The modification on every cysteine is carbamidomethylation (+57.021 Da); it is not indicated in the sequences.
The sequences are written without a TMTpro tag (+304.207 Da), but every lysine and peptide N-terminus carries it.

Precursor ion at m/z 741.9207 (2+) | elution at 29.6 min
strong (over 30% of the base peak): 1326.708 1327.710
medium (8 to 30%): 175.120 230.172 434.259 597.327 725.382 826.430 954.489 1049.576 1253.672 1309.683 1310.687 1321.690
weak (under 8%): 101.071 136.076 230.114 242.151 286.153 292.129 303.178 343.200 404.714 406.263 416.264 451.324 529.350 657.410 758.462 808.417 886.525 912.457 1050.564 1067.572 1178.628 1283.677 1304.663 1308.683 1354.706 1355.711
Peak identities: 175.120 y1 +R, 303.178 y2 +Q, 416.264 y3 +I, 529.350 y4 +L, 657.410 y5 +Q, 758.462 y6 +T, 886.525 y7 +Q, 1049.576 y8 +Y, 434.259 b1 +E, 597.327 b2 +Y, 725.382 b3 +Q, 826.430 b4 +T, 954.489 b5 +Q, 1067.572 b6 +L, 286.153 y2-NH3, 808.417 b4-H2O, 406.263 a1, 343.200 int(TQL), 101.071 imm Q, 136.076 imm Y
Peptide matches:
  EYQTQLIQR (0.99)
Molecular formula: C59[13C]7H108N16[15N]2O20; Calculated monoisotopic mass: 1481.8163 Da; Precursor mass error: +7.1 ppm; Share of listed intensity explained: 37%; Bonds covered: 8 of 8; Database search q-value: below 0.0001; Source protein: Cytoplasmic dynein 1 heavy chain 1 (Dync1h1, Q9JHU4); Position in protein: 601-609; Organism: Mus musculus; Precursor neutral mass: 1481.827 Da

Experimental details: Organism of origin: Mus musculus. Conditions of this sample: material: medial prefrontal cortex. Digestion enzyme: trypsin. Run on Orbitrap Fusion Lumos.